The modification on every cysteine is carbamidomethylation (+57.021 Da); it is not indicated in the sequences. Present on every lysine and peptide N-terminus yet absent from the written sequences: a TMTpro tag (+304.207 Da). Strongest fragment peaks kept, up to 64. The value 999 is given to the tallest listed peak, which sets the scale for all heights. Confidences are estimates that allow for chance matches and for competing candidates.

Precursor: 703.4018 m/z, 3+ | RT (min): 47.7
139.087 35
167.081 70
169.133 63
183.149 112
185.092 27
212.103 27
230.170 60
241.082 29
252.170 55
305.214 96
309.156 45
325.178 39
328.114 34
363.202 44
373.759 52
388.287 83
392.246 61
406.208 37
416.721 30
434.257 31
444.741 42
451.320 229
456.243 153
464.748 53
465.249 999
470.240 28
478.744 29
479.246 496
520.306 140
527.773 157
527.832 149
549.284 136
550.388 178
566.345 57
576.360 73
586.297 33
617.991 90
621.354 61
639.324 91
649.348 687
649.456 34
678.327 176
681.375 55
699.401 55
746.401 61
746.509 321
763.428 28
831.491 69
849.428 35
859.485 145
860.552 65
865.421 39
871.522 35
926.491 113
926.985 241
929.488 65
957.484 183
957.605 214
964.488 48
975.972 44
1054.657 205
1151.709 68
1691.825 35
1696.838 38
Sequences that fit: {"EDEIS(-18.01)PPPPNPVVK": "good"}
Mods: dehydration on S5
Cleavages seen: 11 of 13
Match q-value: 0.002
Species: Homo sapiens
Peak assignments:
139.087 35 unassigned
167.081 70 unassigned
169.133 63 unassigned
183.149 112 unassigned
185.092 27 unassigned
212.103 27 unassigned
230.170 60 unassigned
241.082 29 unassigned
252.170 55 unassigned
305.214 96 tag ion
309.156 45 internal PPN
325.178 39 unassigned
328.114 34 unassigned
363.202 44 unassigned
373.759 52 y4 2+
388.287 83 unassigned
392.246 61 unassigned
406.208 37 internal PPPN
416.721 30 unassigned
434.257 31 b1
444.741 42 unassigned
451.320 229 y1
456.243 153 unassigned
464.748 53 unassigned
465.249 999 unassigned
470.240 28 unassigned
478.744 29 unassigned
479.246 496 unassigned
520.306 140 unassigned
527.773 157 unassigned
527.832 149 y7 2+
549.284 136 b2
550.388 178 y2
566.345 57 unassigned
576.360 73 y8 2+
586.297 33 unassigned
617.991 90 unassigned
621.354 61 unassigned
639.324 91 unassigned
649.348 687 unassigned
649.456 34 y3
678.327 176 b3
681.375 55 unassigned
699.401 55 unassigned
746.401 61 unassigned
746.509 321 y4
763.428 28 unassigned
831.491 69 unassigned
849.428 35 unassigned
859.485 145 unassigned
860.552 65 y5
865.421 39 unassigned
871.522 35 unassigned
926.491 113 unassigned
926.985 241 unassigned
929.488 65 a6
957.484 183 b6
957.605 214 y6
964.488 48 unassigned
975.972 44 unassigned
1054.657 205 y7
1151.709 68 y8
1691.825 35 unassigned
1696.838 38 unassigned

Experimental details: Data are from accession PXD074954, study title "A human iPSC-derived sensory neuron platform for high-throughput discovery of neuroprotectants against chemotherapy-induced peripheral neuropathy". Biological source: Homo sapiens. For digestion, trypsin was used. The peptide ions were fragmented by HCD; the mass spectrometer was Orbitrap Ascend.